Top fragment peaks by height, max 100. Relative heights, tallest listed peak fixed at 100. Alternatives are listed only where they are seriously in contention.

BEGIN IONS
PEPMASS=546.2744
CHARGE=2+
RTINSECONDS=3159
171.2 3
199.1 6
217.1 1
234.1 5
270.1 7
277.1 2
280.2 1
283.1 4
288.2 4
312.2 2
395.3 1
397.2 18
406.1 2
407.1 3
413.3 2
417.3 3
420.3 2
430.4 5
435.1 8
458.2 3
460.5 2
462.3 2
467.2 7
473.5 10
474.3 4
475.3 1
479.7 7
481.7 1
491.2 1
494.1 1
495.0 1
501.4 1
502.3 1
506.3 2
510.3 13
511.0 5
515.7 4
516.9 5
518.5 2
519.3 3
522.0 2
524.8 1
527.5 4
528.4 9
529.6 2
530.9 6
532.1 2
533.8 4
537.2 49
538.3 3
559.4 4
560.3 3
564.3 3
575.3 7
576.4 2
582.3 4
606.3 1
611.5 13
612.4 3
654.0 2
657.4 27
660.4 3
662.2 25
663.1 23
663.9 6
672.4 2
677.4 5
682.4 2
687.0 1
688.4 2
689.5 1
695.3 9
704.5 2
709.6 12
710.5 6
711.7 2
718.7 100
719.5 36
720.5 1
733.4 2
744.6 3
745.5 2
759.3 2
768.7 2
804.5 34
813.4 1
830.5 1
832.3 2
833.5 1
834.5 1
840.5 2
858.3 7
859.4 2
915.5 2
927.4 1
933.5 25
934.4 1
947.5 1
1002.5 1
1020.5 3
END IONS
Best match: ASEFFLYSK
Chance of being right: 99%
Modifications: none; Chemical formula: C53H74N10O15; Monoisotopic mass: 1090.5335 Da; Source protein: Isopropylmalate/homocitrate/citramalate synthases (SAMN02745229_02339, A0A1M5ZJ70); Position in protein: 108-116; Organism: Butyrivibrio fibrisolvens; Measured neutral mass: 1090.534 Da; Stretches of unproven order: S8-K9
Peak annotations:
234.1 y2
270.1 b3-H2O
288.2 b3
397.2 y3
417.3 b4-H2O
435.1 b4
510.3 y4
537.2 p-H2O 2+
564.3 b5-H2O
582.3 b5
657.4 y5
677.4 b6-H2O
695.3 b6
804.5 y6
858.3 b7
859.4 b7 iso1
933.5 y7
934.4 y7 iso1
1020.5 y8

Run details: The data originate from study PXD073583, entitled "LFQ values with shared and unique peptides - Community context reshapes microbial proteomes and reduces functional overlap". The sample: medium: YCFA medium. Digestion was done with trypsin. Precursors were fragmented using CID. MS2 resolution: low (0.5 m/z tolerance).